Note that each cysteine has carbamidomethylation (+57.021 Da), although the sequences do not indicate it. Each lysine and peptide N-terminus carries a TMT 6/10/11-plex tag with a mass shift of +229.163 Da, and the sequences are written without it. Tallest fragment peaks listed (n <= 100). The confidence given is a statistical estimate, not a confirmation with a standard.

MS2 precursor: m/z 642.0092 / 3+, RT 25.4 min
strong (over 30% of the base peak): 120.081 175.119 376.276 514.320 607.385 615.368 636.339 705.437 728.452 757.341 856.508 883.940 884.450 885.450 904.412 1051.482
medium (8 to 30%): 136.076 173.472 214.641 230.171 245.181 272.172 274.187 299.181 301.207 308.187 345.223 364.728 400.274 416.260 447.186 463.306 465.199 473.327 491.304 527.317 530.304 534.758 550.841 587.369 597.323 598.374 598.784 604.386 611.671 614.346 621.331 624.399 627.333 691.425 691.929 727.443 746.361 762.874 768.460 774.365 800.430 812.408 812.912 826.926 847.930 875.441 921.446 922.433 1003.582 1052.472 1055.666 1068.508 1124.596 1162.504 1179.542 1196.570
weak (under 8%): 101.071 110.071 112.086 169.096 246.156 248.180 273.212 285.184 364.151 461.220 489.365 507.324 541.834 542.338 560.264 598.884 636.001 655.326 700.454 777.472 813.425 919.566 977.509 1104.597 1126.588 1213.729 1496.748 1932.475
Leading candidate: AVNTLQFFCGERPR (confidence 0.99)
Calculated monoisotopic mass: 1922.9988 Da; Protein's organism: Chlamydomonas reinhardtii; Order taken from the database: G10-E11
Annotation: {"101.07": "immonium Q", "112.09": "immonium R-NH3", "120.08": "immonium F", "175.12": "y1", "214.64": "y3^2", "230.17": "whole tag", "272.17": "y2", "273.21": "a1", "301.21": "b1", "400.27": "b2", "461.22": "y7^2", "514.32": "b3", "534.76": "y8^2", "587.37": "a4", "598.78": "y9^2", "614.35": "y5", "615.37": "b4", "636.00": "precursor-H2O^3", "636.34": "precursor-NH3^3", "655.33": "y10^2", "700.45": "a5", "728.45": "b5", "757.34": "y6-NH3", "762.87": "y12^2", "774.37": "y6", "812.41": "y13^2", "812.91": "y13^2 M+1", "826.93": "b12^2", "856.51": "b6", "875.44": "b13^2", "904.41": "y7-NH3", "921.45": "y7", "1003.58": "b7", "1051.48": "y8-NH3", "1068.51": "y8", "1179.54": "y9-NH3", "1196.57": "y9", "1496.75": "b11"}

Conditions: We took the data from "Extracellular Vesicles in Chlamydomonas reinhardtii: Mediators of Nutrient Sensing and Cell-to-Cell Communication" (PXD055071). The sample was sourced from Chlamydomonas reinhardtii. Experimental condition: material: extracellular vesicles from culture medium. Peptides were generated by digestion with trypsin. Setup: Orbitrap Fusion, HCD.